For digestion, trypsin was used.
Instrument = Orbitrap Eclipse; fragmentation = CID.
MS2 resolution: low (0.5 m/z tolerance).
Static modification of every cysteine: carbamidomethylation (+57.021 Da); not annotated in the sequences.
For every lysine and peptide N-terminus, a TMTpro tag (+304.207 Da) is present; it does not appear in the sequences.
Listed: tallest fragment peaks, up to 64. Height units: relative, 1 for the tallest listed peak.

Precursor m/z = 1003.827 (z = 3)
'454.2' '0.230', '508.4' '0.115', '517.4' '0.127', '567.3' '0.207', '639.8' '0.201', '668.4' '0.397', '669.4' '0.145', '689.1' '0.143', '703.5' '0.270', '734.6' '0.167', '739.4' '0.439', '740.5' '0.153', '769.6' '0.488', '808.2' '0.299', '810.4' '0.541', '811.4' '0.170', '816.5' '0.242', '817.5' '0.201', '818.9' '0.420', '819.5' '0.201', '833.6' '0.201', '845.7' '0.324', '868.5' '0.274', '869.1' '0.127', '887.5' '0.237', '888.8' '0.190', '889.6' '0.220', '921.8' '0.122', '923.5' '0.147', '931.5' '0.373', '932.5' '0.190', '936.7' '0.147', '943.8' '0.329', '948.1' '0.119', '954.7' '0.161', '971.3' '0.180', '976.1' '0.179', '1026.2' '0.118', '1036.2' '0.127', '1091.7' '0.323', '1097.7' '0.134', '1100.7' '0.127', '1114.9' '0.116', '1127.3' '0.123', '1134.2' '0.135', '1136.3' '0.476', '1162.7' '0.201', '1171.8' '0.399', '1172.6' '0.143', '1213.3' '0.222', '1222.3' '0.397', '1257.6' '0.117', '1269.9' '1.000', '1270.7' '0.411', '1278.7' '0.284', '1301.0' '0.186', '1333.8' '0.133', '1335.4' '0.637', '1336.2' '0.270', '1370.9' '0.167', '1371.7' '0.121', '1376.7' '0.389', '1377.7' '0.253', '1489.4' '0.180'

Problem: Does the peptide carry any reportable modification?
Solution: No, there is none to report.

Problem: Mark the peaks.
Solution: 454.2 = y4, 567.3 = y5 +L, 668.4 = y6 +T, 739.4 = y7 +A, 810.4 = y8 +A, 923.5 = y9 +L, 1257.6 = y12 +CSS, 517.4 = b2 +VL, 703.5 = b3 +W, 816.5 = b4 +L, 887.5 = b5 +A, 1162.7 = b7 +DC, 1376.7 = b9 +DV, 833.6 = b12²⁺ +SDS, 1100.7 = b17²⁺, 1136.3 = b18²⁺ +A, 1171.8 = b19²⁺ +A, 1222.3 = b20²⁺ +T, 1278.7 = b21²⁺ +L, 1335.4 = b22²⁺ +L, 1370.9 = b23²⁺ +A, 948.1 = b14-H2O²⁺, 1091.7 = b17-H2O²⁺, 1213.3 = b20-H2O²⁺, 1269.9 = b21-H2O²⁺, 1097.7 = y11 or y21²⁺, 669.4 = y6+i, 740.5 = y7+i, 811.4 = y8+i, 1377.7 = b9+i

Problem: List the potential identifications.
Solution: VLWLADCDVSDSSCSSLAATLLANH
Match confidence: confident
Runners-up: none in contention

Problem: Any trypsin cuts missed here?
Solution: No, none.

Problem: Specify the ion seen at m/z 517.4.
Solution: m/z 517.4 is b2: the first 2 residues (VL), charge 1+.

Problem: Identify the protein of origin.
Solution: Ribonuclease inhibitor (RNH1, P13489), residues 374 to 398.